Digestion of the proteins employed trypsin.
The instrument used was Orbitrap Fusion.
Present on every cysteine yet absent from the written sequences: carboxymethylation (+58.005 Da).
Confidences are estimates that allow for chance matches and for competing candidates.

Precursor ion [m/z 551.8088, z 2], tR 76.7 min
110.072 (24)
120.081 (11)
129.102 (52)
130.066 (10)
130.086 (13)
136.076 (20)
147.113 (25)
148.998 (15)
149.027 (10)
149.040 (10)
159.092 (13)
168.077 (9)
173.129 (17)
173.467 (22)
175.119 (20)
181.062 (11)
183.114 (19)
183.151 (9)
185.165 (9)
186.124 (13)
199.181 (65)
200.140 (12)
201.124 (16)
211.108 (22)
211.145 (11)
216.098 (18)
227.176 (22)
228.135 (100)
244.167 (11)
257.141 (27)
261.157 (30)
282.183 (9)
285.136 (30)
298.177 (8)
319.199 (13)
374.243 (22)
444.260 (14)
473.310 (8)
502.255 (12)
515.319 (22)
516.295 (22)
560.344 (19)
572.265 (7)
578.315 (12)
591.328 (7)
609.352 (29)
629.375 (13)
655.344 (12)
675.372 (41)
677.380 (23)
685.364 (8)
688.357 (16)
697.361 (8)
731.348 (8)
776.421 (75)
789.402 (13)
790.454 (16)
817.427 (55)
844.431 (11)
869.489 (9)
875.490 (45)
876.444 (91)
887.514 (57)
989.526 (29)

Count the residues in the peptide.
Length: 10 residues.

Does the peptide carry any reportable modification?
No, none to report.

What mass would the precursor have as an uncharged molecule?
1101.603 Da, from (m/z − 1.00728) × 2.

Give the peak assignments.
ion	m/z
y1 +K	147.113
y2 +N	261.157
y3 +I	374.243
y4 +V	473.310
y5 +S	560.344
y6 +D	675.372
y7 +T	776.421
y8 +V	875.490
y9 +N	989.526
b2 +LN	228.135
y1-H2O	129.102
y1-NH3	130.086
b2-NH3	211.108
a2	200.140

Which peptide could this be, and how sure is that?
1. LNVTDSVINK [high, 99%]

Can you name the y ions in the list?
y1, y2, y3, y4, y5, y6, y7, y8 and y9.